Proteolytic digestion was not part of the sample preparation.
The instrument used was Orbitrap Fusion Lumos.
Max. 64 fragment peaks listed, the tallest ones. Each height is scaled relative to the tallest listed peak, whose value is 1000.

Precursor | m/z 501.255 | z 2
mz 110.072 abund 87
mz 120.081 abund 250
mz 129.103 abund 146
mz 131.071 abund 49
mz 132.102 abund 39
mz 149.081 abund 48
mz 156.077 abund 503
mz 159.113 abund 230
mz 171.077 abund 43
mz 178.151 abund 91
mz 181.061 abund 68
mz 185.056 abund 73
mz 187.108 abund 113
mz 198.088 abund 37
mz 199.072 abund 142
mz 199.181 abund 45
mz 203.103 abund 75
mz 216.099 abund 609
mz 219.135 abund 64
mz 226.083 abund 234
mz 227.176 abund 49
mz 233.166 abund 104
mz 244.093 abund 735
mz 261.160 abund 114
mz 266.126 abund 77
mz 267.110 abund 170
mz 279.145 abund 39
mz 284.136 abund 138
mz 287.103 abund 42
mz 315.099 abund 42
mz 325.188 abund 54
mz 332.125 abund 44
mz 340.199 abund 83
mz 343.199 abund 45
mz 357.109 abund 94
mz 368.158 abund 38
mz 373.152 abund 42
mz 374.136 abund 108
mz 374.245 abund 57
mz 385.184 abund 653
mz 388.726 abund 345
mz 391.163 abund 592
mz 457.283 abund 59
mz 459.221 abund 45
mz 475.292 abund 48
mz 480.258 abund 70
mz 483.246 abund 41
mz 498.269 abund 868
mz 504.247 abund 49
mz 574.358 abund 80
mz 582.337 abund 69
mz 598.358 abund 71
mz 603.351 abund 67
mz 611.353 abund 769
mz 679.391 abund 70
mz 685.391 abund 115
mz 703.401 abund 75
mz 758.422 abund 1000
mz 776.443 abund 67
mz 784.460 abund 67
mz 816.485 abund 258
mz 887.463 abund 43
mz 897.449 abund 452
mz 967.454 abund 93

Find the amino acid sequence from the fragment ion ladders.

For the precursor at m/z 501.255 in charge state 2+, the neutral mass is 1000.495 Da.

With water plus a proton (19.018) as the starting point, the y ladder from the C-terminus reads:
y1 156.077: +137.059 = H
y2 284.136: +128.059 = Q
y3 385.184: +101.048 = T
y4 498.269: +113.085 = L/I
y5 611.353: +113.084 = L/I
y6 758.422: +147.069 = F
y7 887.463: +129.041 = E
Going from the last y ion to the whole peptide (MH+): 114.04 = N

The b-ion series, read from the N-terminus, with a start of 1.007 (one proton):
b2 244.093: +243.086 = a gap that could be D + Q, or E + N, or G + W
b3 391.163: +147.070 = F
b4 504.247: +113.084 = L/I

Peptide matched to the spectrum: NEFIITQH, computed mass 1000.498 Da. The mass differences alone cannot distinguish L from I.

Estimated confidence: almost certain
Interpreted peaks: 156.077 = y1, 284.136 = y2, 385.184 = y3, 498.269 = y4, 611.353 = y5, 758.422 = y6, 887.463 = y7, 244.093 = b2, 391.163 = b3, 504.247 = b4, 266.126 = y2-H2O, 267.110 = y2-NH3, 368.158 = y3-NH3, 480.258 = y4-H2O, 226.083 = b2-H2O, 373.152 = b3-H2O, 374.136 = b3-NH3, 216.099 = a2, 199.181 = int II-CO, 227.176 = int II, 233.166 = int FI-CO, 261.160 = int FI, 325.188 = int ITQ-H2O, 343.199 = int ITQ, 374.245 = int FII, 475.292 = int FIIT, 110.072 = immonium H, 120.081 = immonium F